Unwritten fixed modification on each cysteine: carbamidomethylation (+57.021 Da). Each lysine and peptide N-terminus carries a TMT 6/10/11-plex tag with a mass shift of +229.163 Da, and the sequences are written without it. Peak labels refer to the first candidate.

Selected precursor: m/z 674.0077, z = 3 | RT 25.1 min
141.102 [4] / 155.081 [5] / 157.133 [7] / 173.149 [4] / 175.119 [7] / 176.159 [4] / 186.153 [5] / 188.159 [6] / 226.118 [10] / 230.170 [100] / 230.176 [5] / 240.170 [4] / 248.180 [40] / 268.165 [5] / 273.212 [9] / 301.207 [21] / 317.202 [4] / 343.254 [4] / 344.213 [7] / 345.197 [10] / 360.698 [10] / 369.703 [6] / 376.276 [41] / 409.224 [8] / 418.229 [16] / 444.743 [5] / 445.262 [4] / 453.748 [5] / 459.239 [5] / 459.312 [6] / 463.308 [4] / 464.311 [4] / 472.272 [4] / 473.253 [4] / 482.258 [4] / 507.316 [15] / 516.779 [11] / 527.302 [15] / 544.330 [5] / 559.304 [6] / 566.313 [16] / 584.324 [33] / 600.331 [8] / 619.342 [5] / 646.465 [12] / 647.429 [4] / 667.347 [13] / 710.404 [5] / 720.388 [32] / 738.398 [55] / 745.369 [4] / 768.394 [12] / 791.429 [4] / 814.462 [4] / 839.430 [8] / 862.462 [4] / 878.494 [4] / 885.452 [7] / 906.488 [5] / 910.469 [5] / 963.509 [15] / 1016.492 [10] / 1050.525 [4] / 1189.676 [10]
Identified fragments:
155.081  internal GP
226.118  internal GPA
230.170  intact tag
273.212  a1
301.207  b1
376.276  y1
507.316  y2
527.302  b3
566.313  b4-18
584.324  b4
667.347  y3
710.404  a6
720.388  b6-18
738.398  b6
768.394  y4
839.430  y5
878.494  a8
906.488  b8
910.469  y6
963.509  b9
1050.525  y8-64
Sequence: APEGPGPAGM[Oxidation]AATCMK
Posterior probability: 0.99
Modifications: oxidation on M10; Mass error: +1.0 ppm; Explained intensity: 59%; Cleavages seen: 12 of 15; Measured neutral mass: 2019.001 Da

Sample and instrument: The sample under study is from Rattus norvegicus. Recorded for this sample: material: whole brain. Protease for the digest: trypsin. The peptide ions were fragmented by HCD; the mass spectrometer was Orbitrap Fusion.